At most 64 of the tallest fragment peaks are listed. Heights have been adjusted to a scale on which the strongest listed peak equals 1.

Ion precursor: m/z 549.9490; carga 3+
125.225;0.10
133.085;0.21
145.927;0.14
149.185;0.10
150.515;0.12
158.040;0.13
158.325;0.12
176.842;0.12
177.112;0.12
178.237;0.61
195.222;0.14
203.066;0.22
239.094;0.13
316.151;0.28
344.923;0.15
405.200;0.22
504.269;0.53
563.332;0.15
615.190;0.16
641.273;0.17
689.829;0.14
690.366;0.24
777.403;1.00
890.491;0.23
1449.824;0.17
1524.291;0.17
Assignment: SDILDDVISSVVEEK (almost certain)
PTMs: none
Calculated mass: 1646.8251 Da
Intensity explained: 49%
Backbone bonds with an ion: 7 of 14
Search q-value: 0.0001
Order taken from the database: S1-D2, L4-V7, S10-V11, E13-K15
Ions assigned:
* 203.066 = b2
* 316.151 = b3
* 405.200 = y3
* 504.269 = y4
* 641.273 = b6-H2O
* 690.366 = y6
* 777.403 = y7
* 890.491 = y8

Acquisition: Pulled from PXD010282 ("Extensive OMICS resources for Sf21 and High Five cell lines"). Species listed for the study: Spodoptera frugiperda and Trichoplusia ni. Sample conditions: strain: High Five; material: cells; extract: tryptic peptides, high pH reversed-phase prefractionated; method: MaxQuant Andromeda peak list, HCD FTMS. Protein cleavage by trypsin. Multiply charged fragments may be listed at their singly charged m/z, since the data were charge-deconvoluted.